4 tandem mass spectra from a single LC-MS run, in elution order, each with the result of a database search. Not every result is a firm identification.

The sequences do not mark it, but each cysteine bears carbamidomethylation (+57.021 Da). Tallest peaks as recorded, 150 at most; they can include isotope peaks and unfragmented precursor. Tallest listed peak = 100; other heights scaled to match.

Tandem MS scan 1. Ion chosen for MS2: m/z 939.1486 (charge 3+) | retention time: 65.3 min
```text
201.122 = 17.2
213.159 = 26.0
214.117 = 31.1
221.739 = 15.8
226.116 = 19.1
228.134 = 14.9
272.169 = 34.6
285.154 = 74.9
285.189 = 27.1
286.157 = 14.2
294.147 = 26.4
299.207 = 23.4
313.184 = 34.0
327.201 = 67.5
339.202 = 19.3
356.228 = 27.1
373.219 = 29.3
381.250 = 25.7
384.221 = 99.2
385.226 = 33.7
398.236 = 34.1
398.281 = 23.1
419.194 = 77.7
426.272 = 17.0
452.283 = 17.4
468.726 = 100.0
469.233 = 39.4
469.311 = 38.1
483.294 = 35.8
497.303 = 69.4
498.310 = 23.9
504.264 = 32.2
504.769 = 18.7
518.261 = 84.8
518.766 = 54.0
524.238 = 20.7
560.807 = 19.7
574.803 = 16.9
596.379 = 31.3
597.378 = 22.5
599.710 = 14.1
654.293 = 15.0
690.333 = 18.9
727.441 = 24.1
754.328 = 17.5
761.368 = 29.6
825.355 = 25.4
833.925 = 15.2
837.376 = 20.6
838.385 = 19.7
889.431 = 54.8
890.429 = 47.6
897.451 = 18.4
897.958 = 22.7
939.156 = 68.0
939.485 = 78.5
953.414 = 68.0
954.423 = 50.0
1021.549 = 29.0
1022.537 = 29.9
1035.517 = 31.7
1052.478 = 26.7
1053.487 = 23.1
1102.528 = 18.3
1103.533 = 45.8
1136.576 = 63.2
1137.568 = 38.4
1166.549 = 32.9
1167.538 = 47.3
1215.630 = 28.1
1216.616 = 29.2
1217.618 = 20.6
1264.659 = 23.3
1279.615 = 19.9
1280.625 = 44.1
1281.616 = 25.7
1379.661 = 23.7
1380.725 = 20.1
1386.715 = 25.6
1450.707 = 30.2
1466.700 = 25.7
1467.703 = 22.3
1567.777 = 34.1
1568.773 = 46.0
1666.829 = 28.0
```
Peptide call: KAEQAGHDVVIVTSDKDMYQLLTPR at M+1
Estimated confidence: 90%
Source protein: DNA polymerase I (polA, A0A0K2GIU7) | Organism: Nitrospira moscoviensis
Interpreted peaks:
ion	m/z
y2+	272.169
y3+	373.219
y6+	727.441
y8+	1021.549
y9+	1136.576
y10+	1264.659
y12+	1466.700
y13+	1567.777
y14+	1666.829
y14++	833.925
b8+	837.376
b8++	419.194
b9++	468.726
b10+	1035.517
b10++	518.261
b11++	574.803
b17++	897.451
b10++ iso1	518.766
b8+ iso1	838.385
b17++ iso1	897.958
y12+ iso1	1467.703
y13+ iso1	1568.773

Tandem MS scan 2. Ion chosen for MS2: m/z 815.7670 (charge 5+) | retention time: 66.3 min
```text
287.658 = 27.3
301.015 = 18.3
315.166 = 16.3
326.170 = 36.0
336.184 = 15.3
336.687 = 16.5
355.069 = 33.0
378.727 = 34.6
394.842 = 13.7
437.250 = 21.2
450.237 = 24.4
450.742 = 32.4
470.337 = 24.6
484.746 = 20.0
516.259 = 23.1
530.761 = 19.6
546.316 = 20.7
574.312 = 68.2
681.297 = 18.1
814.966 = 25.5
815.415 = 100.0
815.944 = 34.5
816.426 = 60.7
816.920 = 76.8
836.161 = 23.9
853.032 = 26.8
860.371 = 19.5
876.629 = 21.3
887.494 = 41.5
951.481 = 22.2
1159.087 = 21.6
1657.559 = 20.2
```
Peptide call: HLSVHPLDCPVCDADGHCELQDM[Oxidation]AFQHGVTNLANAK at M+2
Estimated confidence: 55%
Interpreted peaks:
ion	m/z
y9+	887.494
b4+	437.250
b5+	574.312
b5++	287.658
b6++	336.184
b8++	450.237
y3-NH3+	315.166
a5+	546.316
internal PLD	326.170
b6++ iso1	336.687
b8++ iso1	450.742

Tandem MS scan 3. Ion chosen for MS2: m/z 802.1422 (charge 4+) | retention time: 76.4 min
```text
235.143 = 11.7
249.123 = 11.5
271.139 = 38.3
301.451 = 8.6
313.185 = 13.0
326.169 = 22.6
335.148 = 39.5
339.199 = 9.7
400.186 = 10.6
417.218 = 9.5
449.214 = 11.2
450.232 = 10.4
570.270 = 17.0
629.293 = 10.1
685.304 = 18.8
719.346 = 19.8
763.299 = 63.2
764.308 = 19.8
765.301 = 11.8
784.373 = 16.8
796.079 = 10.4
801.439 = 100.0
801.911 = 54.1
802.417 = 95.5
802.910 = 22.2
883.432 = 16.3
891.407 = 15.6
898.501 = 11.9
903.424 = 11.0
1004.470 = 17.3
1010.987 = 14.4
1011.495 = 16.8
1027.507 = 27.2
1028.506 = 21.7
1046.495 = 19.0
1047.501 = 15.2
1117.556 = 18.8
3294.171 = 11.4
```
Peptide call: AQALQAEACGLAPHVDMNPILLKPESDCR at M+1
Estimated confidence: 85%
Source protein: Cobyric acid synthase (cobQ, A0A0K2GCD3) | Organism: Nitrospira moscoviensis
Interpreted peaks:
ion	m/z
y2+	335.148
y6+	763.299
y7+	891.407
y8+	1004.470
y9+	1117.556
y17++	1010.987
y18++	1046.495
b3+	271.139
internal QAL	313.185
internal GLAP	339.199
internal PHVD	449.214
y6+ iso1	764.308
y17++ iso1	1011.495

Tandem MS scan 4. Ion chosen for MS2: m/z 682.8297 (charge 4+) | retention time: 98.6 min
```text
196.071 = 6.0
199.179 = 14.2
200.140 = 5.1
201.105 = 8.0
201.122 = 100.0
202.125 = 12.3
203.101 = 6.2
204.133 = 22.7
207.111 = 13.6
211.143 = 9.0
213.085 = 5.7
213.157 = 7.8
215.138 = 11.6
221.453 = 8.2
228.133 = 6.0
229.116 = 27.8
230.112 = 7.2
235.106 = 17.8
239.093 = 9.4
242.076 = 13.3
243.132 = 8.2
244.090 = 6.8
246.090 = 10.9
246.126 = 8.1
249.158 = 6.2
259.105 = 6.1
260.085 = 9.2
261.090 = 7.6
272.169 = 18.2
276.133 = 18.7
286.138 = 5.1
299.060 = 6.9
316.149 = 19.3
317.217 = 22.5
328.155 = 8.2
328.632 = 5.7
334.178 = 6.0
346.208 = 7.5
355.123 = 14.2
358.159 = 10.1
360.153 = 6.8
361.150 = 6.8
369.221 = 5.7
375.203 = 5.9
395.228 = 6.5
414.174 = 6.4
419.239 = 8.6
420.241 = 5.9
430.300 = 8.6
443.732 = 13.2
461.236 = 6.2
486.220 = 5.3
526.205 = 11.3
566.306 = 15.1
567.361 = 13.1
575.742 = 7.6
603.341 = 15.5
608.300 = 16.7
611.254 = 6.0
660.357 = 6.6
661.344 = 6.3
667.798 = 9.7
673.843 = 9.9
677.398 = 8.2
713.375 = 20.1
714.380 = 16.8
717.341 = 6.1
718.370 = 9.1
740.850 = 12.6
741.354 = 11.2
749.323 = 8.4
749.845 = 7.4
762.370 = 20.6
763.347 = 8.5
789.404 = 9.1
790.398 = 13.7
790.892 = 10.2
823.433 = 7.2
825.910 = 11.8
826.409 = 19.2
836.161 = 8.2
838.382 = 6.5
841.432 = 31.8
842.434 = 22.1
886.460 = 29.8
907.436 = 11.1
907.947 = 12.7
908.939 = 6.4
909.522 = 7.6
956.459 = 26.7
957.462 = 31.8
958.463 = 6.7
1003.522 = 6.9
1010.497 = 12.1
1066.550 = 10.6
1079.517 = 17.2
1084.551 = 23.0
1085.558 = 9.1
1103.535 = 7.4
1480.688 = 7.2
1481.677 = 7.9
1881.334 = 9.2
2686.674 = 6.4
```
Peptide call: TVDIEADGLYAVCIQHEMDHLIGK at M+1
Estimated confidence: 99%
Source protein: Peptide deformylase (def, A0A0K2GCZ5) | Organism: Nitrospira moscoviensis
Interpreted peaks:
ion	m/z
y2+	204.133
y3+	317.217
y4+	430.300
y5+	567.361
y6+++	228.133
y9+	1079.517
y12+	1480.688
y12++	740.850
y14++	825.910
y15++	907.436
b2+	201.122
b3+	316.149
internal ADG	244.090
internal DGL	286.138
internal DIE	358.159
internal QHEM	526.205
b2+ iso1	202.125
y12++ iso1	741.354
y14++ iso1	826.409

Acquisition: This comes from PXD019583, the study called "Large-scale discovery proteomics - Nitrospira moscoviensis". The sample is from Nitrospira moscoviensis. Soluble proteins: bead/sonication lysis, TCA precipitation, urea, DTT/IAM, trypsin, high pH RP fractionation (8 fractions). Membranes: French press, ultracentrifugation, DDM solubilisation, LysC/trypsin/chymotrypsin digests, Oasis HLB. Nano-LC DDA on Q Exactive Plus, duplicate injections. Recorded for this sample: run type: fraction series; strain: M-1; genome: NZ_CP011801.1; material: cells; medium: NOB mineral salts medium with nitrite; setting: membrane bioreactor, steady state; extract: soluble protein fraction, high pH reversed-phase fractionated; fraction: high pH fraction 6. Digested with trypsin.